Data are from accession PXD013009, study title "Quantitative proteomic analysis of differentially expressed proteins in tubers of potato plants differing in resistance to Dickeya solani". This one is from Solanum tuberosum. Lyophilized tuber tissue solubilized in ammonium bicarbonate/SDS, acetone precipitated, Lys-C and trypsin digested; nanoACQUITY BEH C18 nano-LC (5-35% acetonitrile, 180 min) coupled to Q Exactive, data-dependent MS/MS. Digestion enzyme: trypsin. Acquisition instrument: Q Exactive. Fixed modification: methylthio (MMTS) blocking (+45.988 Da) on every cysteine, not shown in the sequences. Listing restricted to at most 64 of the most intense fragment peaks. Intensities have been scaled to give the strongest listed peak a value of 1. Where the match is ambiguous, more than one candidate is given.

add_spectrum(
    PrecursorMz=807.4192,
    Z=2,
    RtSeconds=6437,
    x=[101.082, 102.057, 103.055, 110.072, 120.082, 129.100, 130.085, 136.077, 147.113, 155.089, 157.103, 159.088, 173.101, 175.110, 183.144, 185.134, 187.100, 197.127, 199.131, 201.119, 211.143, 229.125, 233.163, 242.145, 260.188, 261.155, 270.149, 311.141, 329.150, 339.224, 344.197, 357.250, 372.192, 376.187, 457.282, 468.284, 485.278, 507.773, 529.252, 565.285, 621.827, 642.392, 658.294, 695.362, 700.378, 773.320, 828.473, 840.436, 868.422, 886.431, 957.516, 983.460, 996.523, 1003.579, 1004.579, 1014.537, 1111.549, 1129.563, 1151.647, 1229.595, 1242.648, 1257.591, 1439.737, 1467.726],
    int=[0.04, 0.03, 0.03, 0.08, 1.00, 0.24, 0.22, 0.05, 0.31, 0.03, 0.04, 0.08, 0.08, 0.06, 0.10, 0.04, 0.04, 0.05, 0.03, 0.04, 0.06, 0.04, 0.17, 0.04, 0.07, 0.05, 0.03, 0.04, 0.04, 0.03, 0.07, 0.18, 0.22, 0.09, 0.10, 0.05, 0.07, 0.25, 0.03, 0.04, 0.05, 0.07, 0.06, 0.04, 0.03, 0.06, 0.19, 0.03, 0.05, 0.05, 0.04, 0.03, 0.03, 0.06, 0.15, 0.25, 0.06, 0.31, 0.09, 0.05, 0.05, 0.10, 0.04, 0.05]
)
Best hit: (-17.03)-QLFIDGEWREPLK
Estimated confidence: 99%
PTMs: cyclisation to pyroglutamate on the N-terminus
Elemental formula: C76H112N18O21
Precursor mass error: -0.7 ppm
Intensity explained: 66%
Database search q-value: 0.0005
Precursor neutral mass: 1612.824 Da
Order not shown by the fragments: Q1-L2, R9-E10, P11-L12
Assigned peaks: 120.082: immonium F, 130.085: y1-NH3, 147.113: y1, 197.127: a2, 211.143: internal PL, 344.197: a3, 357.250: y3, 372.192: b3, 376.187: internal FID, 457.282: a4, 468.284: y4-H2O, 485.278: b4, 507.773: y8 2+, 529.252: internal GEWR, 565.285: y9 2+, 621.827: y10 2+, 642.392: y5, 695.362: y11 2+, 828.473: y6, 957.516: y7, 996.523: y8-H2O, 1014.537: y8, 1111.549: y9-H2O, 1129.563: y9, 1229.595: a10, 1242.648: y10, 1257.591: b10, 1439.737: a12, 1467.726: b12